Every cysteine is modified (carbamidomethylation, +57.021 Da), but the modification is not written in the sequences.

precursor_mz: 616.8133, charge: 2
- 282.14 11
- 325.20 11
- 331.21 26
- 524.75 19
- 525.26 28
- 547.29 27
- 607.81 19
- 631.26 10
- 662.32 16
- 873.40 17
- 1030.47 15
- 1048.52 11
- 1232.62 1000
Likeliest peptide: AISALDDTDRR - probable
Mods: none; Elemental formula: C49H85N17O20; Explained intensity: 95%; Cleavages seen: 4 of 10; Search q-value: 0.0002; Protein match: Leucine-responsive regulatory family protein PutR (putR, A0A0H3C6G2); Protein positions: 2-12; Precursor neutral mass: 1231.612 Da
Matched peaks: 331.21 y2+, 547.29 y4+, 662.32 y5+, 1048.52 y9+, 524.75 y9++, 873.40 y7-NH3+, 1030.47 y9-H2O+, 607.81 parent-H2O++, 1232.62 parent+

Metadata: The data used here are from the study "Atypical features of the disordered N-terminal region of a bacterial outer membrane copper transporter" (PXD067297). The origin of the sample is Caulobacter vibrioides NA1000. Conditions of this sample: strain: NA1000; medium: PYE. Protein cleavage by trypsin. Instrument used: timsTOF Pro.